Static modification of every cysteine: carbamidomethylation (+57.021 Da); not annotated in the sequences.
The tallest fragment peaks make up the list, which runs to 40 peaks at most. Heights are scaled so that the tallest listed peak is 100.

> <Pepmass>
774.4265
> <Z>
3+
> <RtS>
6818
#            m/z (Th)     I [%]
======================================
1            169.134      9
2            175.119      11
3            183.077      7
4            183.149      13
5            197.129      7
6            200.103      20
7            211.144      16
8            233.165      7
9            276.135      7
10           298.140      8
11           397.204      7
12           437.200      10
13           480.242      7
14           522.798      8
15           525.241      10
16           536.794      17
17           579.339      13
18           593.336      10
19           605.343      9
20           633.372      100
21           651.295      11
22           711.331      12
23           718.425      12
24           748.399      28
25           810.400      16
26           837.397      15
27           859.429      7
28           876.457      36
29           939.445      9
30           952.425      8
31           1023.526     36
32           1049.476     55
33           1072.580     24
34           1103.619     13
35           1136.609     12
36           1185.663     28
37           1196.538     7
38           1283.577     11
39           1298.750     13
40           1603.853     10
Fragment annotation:
* 175.119 = y1 +R
* 633.372 = y5
* 748.399 = y6 +D
* 876.457 = y7 +Q
* 1023.526 = y8 +F
* 1136.609 = y9 +L
* 1603.853 = y14
* 211.144 = b2 +LP
* 718.425 = b7
* 1072.580 = b11
* 536.794 = b11++
* 1185.663 = b12 +L
* 593.336 = b12++
* 1298.750 = b13 +L
* 859.429 = y7-NH3
* 183.149 = a2
* 169.134 = internal-PV-CO
* 197.129 = internal-PV
* 276.135 = internal-FQ
* 298.140 = internal-PEA
* 605.343 = internal-PVSLAH
Peptide: LPVSLAHPEAGLLFQDPTLFR
How sure: fairly confident, 90%
Modified residues: none; Calculated mass: 2320.2580 Da; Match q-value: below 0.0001; Taxon: Paracoccus denitrificans; Neutral mass: 2320.258 Da; Order taken from the database: L1-P2, V3-H7, P8-G11, P17-F20

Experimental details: Sample from Paracoccus denitrificans PD1222. Conditions of this sample: strain: PD1222; material: cells; time: mid-exponential phase; extract: SDS lysate, tryptic peptides (SP3). The proteins were cleaved with trypsin. Measurements were performed with Q Exactive as the instrument.